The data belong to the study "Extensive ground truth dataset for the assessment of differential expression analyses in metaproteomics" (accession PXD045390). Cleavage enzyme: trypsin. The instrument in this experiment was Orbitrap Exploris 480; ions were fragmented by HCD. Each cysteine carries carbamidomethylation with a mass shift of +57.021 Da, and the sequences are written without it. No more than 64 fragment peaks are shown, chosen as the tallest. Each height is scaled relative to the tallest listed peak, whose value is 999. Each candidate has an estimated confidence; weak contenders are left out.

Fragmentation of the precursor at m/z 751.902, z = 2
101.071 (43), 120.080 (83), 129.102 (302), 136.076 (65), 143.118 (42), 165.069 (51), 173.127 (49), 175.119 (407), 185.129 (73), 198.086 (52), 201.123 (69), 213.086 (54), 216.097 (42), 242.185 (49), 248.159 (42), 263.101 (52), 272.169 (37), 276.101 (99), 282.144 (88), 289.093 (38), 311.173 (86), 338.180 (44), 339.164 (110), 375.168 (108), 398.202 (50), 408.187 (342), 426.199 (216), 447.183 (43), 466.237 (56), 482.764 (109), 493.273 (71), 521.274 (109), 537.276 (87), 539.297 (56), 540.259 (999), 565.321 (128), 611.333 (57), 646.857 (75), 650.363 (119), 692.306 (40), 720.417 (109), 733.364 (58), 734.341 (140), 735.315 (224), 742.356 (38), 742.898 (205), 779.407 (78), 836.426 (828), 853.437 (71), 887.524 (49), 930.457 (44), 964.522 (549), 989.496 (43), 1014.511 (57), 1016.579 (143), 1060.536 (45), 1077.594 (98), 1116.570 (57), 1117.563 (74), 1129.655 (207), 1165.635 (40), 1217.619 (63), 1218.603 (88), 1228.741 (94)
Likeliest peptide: (pyro)-QVAGSIKGELAQYR
Confidence: 0.99
Chemical formula: C66H107N19O21
Bonds covered: 12 of 13
Peak labels:
- y7, 836.426
- y8, 964.522
- y1, 175.119
- b5-H2O, 408.187
- b5, 426.199
- parent-H2O 2+, 742.898
- y5, 650.363
- b4, 339.164
- y8 2+, 482.764
- b6-H2O, 521.274
- y9, 1077.594
- b3, 282.144
- y4, 537.276
- a4, 311.173
- y6, 779.407
- y12 2+, 646.857
- LA internal, 185.129
- b9, 853.437
- SI internal, 201.123
- imm(Y), 136.076
- y11 2+, 611.333
- y9 2+, 539.297
- y3, 466.237
- AGS-H2O internal, 198.086
- a5, 398.202
- IK internal, 242.185
- SI-CO internal, 173.127
- y2, 338.180
- imm(Q), 101.071
- AGS internal, 216.097
- b12, 1165.635